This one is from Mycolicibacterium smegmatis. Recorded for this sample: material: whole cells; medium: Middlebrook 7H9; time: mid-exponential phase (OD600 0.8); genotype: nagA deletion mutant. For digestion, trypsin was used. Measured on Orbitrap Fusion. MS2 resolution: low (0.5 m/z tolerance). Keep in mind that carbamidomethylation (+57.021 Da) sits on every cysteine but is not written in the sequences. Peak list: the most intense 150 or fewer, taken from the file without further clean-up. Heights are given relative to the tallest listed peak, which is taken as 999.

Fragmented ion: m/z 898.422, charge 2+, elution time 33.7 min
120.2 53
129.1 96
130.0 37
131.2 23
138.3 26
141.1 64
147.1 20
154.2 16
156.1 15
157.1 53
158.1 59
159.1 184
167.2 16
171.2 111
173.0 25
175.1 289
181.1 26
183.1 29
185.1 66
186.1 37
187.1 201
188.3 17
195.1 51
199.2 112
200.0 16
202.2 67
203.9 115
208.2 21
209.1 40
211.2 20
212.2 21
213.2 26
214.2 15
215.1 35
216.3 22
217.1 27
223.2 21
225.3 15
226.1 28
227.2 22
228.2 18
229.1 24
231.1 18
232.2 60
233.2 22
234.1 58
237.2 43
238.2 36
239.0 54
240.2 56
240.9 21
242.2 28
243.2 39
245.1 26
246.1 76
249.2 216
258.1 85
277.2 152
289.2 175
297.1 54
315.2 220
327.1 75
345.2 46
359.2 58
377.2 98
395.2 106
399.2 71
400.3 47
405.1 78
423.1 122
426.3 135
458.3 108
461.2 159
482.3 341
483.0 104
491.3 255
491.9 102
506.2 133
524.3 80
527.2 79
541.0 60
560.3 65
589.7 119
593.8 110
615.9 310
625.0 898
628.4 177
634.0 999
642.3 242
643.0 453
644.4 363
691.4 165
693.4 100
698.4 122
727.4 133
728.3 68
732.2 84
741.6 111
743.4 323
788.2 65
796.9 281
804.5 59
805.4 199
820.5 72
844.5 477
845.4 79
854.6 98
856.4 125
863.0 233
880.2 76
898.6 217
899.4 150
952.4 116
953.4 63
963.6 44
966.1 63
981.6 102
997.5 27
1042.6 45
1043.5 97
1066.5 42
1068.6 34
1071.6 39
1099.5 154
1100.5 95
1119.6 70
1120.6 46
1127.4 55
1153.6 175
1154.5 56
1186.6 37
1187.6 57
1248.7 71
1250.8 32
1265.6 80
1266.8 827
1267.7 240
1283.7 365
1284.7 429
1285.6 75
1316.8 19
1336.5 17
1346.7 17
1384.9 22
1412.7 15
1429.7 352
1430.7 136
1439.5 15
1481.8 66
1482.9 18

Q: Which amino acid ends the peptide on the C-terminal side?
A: Arginine, i.e. R.

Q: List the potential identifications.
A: GEQPTPSGWEVTTHGGR (very strong)

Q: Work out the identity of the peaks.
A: 158.1 is y1-NH3; 175.1 is y1; 187.1 is b2; 215.1 is y2-NH3; 232.2 is y2; 289.2 is y3; 297.1 is b3-H2O; 315.2 is b3; 395.2 is b4-NH3; 426.3 is y4; 527.2 is y5; 593.8 is y11^2+; 628.4 is y6; 642.3 is y12^2+; 727.4 is y7; 728.3 is y7 iso1; 741.6 is y14^2+; 805.4 is y15^2+; 856.4 is y8; 1042.6 is y9; 1099.5 is y10; 1100.5 is y10 iso1; 1186.6 is y11; 1265.6 is y12-H2O; 1283.7 is y12; 1481.8 is y14; 1482.9 is y14 iso1

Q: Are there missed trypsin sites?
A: It has none.

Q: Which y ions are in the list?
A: y1, y2, y3, y4, y5, y6, y7, y8, y9, y10, y11, y12, y14 and y15.